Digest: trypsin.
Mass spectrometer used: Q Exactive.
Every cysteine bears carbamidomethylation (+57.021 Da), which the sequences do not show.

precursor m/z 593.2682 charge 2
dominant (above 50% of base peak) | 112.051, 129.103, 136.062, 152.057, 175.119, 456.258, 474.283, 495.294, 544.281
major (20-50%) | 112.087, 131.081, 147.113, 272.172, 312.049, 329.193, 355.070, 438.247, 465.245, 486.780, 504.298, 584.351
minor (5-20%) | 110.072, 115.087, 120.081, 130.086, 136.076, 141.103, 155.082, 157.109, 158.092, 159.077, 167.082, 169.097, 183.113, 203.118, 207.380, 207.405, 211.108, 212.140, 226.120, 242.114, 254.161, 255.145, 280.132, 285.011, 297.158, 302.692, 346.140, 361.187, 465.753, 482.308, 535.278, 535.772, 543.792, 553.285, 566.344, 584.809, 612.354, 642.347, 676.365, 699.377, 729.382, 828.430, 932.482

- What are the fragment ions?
  y(1) +R 175.119, y(4) +PPS 456.258, y(5) +K 584.351, y(6) +D 699.377, b(2) +SA 159.077, y(1)-H2O 157.109, y(1)-NH3 158.092, y(4)-H2O 438.247, y(5)-H2O 566.344, y(7)-H2O 828.430, y(8)-H3PO4++ 465.245, b(3)-H3PO4 242.114, a(2) 131.081, precursor-H3PO4++ 544.281, imm R-NH3 112.087, imm F 120.081

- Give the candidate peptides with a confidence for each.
  SAT[+79.9663]FDKPPSR [95%]

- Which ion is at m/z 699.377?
  m/z: 699.377 | Ion: y(6) | Description: the last 6 residues (DKPPSR), charge 1+